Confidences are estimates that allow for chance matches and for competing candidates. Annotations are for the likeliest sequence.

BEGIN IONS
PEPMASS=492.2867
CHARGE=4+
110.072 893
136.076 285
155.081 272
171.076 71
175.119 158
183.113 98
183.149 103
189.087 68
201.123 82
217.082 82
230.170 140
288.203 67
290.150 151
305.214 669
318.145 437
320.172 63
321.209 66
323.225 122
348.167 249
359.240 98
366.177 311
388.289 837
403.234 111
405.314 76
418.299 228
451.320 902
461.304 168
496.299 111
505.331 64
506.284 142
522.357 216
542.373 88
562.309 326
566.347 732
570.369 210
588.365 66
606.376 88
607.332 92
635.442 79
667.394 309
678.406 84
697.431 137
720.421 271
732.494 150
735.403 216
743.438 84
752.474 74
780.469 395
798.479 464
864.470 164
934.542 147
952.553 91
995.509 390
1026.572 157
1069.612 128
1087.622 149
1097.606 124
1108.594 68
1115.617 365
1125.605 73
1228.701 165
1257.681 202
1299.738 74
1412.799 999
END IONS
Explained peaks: 451.320 is y1; 566.347 is y2; 667.394 is y3; 366.177 is b3; 798.479 is b4; 952.553 is b6; 1115.617 is b7; 1228.701 is b8; 1299.738 is b9; 720.421 is y4-H2O; 348.167 is b3-H2O; 780.469 is b4-H2O; 934.542 is b6-H2O; 1097.606 is b7-H2O; 201.123 is a2; 1087.622 is a7; 155.081 is internal-PG; 189.087 is internal-TD-CO; 217.082 is internal-TD; 318.145 is internal-PGY; 542.373 is internal-HK[+304.2071]-CO; 570.369 is internal-HK[+304.2071]; 110.072 is imm. H; 136.076 is imm. Y; 305.214 is whole tag
Assignment: EVHK[+304.2071]PGYLATDK[+304.2071] (prob. 99%)
PTMs: a TMTpro tag on K4 and a TMTpro tag on K12
Chemical formula: C77[13C]14H146N18[15N]4O25
Monoisotopic mass: 1965.1181 Da
Mass error: -0.2 ppm
Share of listed intensity explained: 54%
Measured neutral mass: 1965.118 Da

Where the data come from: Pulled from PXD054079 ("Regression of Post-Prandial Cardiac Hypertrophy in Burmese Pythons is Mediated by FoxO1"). The sample under study is from Python bivittatus. Experimental condition: material: heart ventricle tissue; mixed: pooled feeding timepoints (TMT multiplex). Digestion was done with trypsin. Instrument for these spectra: Q Exactive HF-X. The software merged each recognised isotope cluster into one peak at charge 1.